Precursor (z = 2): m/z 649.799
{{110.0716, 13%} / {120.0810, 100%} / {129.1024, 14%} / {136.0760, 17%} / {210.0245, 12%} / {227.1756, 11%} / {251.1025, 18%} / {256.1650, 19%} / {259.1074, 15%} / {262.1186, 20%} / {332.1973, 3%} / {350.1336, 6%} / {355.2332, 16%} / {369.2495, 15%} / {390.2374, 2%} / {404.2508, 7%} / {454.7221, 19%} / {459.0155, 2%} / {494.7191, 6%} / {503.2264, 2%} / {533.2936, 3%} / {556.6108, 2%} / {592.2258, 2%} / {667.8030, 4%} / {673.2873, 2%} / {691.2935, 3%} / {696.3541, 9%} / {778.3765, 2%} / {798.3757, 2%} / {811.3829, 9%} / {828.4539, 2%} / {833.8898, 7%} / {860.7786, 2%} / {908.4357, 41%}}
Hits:
1. (+42.01)-SFNPDYESVAK: almost certain
Mods: acetylation on the N-terminus
Elemental formula: C58H83N13O21
Monoisotopic mass: 1297.5826 Da
Intensity explained: 64%
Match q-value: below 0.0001
Protein match: Probable nuclear transport factor 2 (ran-4, Q21735)
Location: 2-12
Species: Caenorhabditis elegans
Order not fixed by the main ion series: S1-N3, S8-K11
Fragment annotation:
120.0810 → imm(F)
129.1024 → y1-H2O
136.0760 → imm(Y)
259.1074 → b2-H2O
262.1186 → internal-FN
404.2508 → y4
454.7221 → y8++
503.2264 → y9-NH3++
533.2936 → y5
592.2258 → internal-PDYES
691.2935 → internal-PDYESV
696.3541 → y6
811.3829 → y7
908.4357 → y8

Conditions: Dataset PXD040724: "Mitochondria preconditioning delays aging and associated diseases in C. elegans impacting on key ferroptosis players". The sample derives from Caenorhabditis elegans. Conditions of this sample: material: whole worms; extract: tryptic digest of worm lysate. Cleaved with trypsin. Data were collected on Q Exactive.